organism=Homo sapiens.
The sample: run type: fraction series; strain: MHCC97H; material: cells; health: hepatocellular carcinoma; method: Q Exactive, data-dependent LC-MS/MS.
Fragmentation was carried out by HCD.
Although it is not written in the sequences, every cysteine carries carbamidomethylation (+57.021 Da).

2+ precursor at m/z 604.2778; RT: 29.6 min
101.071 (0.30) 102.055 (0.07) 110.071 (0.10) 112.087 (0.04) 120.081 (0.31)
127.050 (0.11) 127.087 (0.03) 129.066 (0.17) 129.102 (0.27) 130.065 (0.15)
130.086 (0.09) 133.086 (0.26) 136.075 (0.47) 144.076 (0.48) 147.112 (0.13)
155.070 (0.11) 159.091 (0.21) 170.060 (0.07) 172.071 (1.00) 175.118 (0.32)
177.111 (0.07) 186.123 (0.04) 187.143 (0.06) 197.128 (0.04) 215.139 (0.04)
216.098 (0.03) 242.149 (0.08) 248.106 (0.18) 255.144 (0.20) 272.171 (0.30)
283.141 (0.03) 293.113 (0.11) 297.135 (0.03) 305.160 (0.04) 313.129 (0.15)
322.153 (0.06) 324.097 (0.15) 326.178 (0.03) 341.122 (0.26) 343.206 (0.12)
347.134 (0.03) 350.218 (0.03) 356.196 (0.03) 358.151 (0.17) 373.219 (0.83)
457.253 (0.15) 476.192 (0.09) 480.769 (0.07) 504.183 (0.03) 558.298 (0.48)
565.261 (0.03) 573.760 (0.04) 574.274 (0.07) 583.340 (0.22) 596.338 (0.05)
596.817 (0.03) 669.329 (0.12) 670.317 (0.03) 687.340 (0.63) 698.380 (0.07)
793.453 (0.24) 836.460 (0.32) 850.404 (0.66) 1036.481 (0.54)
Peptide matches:
1. [Carbamyl]-QWYETNAPR 0.99
Modifications: carbamylation on the N-terminus; Theoretical neutral mass: 1206.5418 Da; Intensity explained: 58%; Protein: Keratin, type I cytoskeletal 20 (KRT20, P35900); Location: 104-112
Fragment ions:
| m/z | ion |
|---|---|
| 175.118 | y1+ |
| 272.171 | y2+ |
| 343.206 | y3+ |
| 457.253 | y4+ |
| 558.298 | y5+ |
| 687.340 | y6+ |
| 850.404 | y7+ |
| 1036.481 | y8+ |
| 172.071 | b1+ |
| 358.151 | b2+ |
| 255.144 | y2-NH3+ |
| 326.178 | y3-NH3+ |
| 669.329 | y6-H2O+ |
| 670.317 | y6-NH3+ |
| 341.122 | b2-NH3+ |
| 504.183 | b3-NH3+ |
| 144.076 | a1+ |
| 216.098 | int TN |
| 283.141 | int NAP |
| 293.113 | int YE |
| 101.071 | immonium Q |
| 102.055 | immonium E |
| 112.087 | immonium R-NH3 |
| 136.075 | immonium Y |
| 159.091 | immonium W |